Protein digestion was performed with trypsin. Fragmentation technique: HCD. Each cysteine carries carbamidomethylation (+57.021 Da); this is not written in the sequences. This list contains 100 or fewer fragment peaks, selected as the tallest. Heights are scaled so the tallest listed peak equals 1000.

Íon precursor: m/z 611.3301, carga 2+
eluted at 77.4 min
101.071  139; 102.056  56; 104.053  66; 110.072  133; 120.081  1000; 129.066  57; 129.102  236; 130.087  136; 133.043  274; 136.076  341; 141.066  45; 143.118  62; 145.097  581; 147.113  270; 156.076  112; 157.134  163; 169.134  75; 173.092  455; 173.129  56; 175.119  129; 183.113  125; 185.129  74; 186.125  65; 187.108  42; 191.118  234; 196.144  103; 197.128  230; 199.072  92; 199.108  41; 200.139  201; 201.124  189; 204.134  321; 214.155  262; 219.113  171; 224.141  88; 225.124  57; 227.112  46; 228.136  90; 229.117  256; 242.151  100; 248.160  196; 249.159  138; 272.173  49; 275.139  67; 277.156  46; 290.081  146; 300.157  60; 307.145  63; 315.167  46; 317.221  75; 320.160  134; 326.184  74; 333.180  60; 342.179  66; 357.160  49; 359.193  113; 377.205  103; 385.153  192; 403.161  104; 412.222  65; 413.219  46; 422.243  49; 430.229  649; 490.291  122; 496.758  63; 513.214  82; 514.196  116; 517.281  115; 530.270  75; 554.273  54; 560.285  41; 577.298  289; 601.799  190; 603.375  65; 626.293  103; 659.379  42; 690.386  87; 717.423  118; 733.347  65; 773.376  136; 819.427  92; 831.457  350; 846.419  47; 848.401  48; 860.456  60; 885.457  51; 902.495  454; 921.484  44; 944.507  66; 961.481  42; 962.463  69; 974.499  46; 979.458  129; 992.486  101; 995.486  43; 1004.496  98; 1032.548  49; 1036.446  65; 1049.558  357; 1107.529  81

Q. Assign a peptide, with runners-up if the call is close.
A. TAFANNLLETK
P(correct): 0.99
Competing matches: none found

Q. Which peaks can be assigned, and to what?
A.
immonium F	120.08
a2	145.10
b2	173.09
y8	902.50
y9	1049.56
y7	831.46
y1	147.11
y1-18	129.10
y2	248.16
y1-17	130.09
b3	320.16
y4	490.29
y6	717.42
y3-18	359.19
y3	377.21
int NNL	342.18
y5	603.38
immonium E	102.06
y8-17	885.46
y9-17	1032.55
b9	974.50

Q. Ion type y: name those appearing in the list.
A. y1, y2, y3, y4, y5, y6, y7, y8 and y9.

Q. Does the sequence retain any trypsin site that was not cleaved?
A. No missed cleavages.

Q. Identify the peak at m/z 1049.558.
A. mz=1049.558; ion=y9; description=the last 9 residues (FANNLLETK), charge 1+